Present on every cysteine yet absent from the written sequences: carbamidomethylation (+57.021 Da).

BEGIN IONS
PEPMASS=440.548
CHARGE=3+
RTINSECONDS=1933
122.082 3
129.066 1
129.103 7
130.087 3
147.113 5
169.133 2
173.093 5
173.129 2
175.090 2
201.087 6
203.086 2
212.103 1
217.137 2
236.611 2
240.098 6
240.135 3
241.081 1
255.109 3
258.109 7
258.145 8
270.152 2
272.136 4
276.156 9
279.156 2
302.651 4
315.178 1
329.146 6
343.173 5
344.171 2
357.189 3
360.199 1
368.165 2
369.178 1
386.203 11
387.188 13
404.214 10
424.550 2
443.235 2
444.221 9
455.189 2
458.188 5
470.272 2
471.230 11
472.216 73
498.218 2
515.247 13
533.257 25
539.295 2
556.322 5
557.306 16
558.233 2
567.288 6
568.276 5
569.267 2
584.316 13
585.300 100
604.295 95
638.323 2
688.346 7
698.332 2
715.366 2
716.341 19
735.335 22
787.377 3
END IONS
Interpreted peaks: [(147.113, "y1+"), (276.156, "y2+"), (404.214, "y3+"), (533.257, "y4+"), (604.295, "y5+"), (302.651, "y5++"), (735.335, "y6+"), (272.136, "b2+"), (343.173, "b3+"), (472.216, "b4+"), (236.611, "b4++"), (585.300, "b5+"), (716.341, "b6+"), (787.377, "b7+"), (129.103, "y1-H2O+"), (130.087, "y1-NH3+"), (258.145, "y2-H2O+"), (386.203, "y3-H2O+"), (387.188, "y3-NH3+"), (515.247, "y4-H2O+"), (255.109, "b2-NH3+"), (455.189, "b4-NH3+"), (567.288, "b5-H2O+"), (568.276, "b5-NH3+"), (698.332, "b6-H2O+"), (315.178, "a3+"), (444.221, "a4+"), (557.306, "a5+"), (688.346, "a6+"), (173.093, "int(AQ[+0.9840]-CO)"), (175.090, "int(MA-CO)"), (201.087, "int(AQ[+0.9840])"), (203.086, "int(MA)"), (240.098, "int(EQ-H2O)"), (258.109, "int(EQ)"), (329.146, "int(AEQ)"), (357.189, "int(RAQ[+0.9840])"), (458.188, "int(AEQE)"), (470.272, "int(RAQ[+0.9840]L)")]
Putative peptide: DRAQ[+0.9840]LMAEQEK - 99%
Mods: deamidation on Q4; Chemical formula: C53H90N16O21S; Taxon: Homo sapiens; Neutral mass: 1318.622 Da

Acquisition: Origin (species): Homo sapiens. Cleaved with trypsin. The peptide ions were fragmented by HCD.